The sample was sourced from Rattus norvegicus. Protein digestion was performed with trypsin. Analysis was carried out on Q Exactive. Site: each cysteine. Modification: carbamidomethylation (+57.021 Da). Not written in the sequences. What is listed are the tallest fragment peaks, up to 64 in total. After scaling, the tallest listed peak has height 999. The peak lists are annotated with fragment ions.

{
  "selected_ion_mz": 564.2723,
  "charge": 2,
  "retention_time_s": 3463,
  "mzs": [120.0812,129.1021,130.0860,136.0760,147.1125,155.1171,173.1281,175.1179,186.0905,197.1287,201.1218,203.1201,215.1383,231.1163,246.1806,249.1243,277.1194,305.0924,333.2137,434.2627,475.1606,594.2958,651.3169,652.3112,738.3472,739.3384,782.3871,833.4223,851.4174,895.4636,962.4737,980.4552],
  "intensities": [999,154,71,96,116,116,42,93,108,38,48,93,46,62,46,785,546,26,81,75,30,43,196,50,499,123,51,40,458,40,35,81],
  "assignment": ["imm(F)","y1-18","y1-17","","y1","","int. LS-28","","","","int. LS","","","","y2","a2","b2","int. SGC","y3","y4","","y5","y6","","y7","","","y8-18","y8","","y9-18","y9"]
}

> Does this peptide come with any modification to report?
No, none to report.

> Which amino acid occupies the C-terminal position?
K = lysine.

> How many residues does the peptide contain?
Residue count: 10.

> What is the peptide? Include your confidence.
FELSGCTSVK (confidence 0.99)

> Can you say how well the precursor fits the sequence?
From the calculated m/z, 564.2737, an error of -2.5 ppm follows.